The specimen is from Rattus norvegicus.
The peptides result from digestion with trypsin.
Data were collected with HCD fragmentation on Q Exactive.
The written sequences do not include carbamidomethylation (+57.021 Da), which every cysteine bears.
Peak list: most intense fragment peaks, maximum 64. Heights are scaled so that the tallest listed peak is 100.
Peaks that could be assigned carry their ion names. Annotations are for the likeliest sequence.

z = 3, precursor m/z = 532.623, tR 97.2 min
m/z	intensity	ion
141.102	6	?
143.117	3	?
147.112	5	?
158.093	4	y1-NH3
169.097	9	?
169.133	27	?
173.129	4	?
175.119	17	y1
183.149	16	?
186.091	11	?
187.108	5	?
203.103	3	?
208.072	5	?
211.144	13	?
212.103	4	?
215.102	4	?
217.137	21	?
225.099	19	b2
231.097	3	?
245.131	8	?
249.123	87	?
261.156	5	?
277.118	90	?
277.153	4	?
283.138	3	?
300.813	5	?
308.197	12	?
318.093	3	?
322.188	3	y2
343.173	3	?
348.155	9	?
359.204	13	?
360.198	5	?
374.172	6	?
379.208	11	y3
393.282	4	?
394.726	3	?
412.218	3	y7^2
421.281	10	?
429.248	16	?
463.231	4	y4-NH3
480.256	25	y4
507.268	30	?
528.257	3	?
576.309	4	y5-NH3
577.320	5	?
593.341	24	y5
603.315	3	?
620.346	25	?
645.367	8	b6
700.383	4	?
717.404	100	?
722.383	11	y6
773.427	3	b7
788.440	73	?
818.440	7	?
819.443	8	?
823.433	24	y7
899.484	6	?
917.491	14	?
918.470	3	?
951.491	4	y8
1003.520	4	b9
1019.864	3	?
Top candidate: SHPPLLQTEITGFR, 0.99
Formula: C72H114N20O21; Matched intensity: 19%; Cleavages seen: 9 of 13; Source protein: Receptor (chemosensory) transporter protein 4 (Rtp4, A0ABK0KWB4); Protein positions: 198-211; Taxon: Rattus norvegicus; Measured neutral mass: 1594.847 Da; Order taken from the database: S1-H2, P3-L6
Probably mixed in: FEAPLFNAR [z=2] - 277.118 -> b2, 348.155 -> b3, 360.198 -> y3, 507.268 -> y4, 620.346 -> y5, 717.404 -> y6, 788.440 -> y7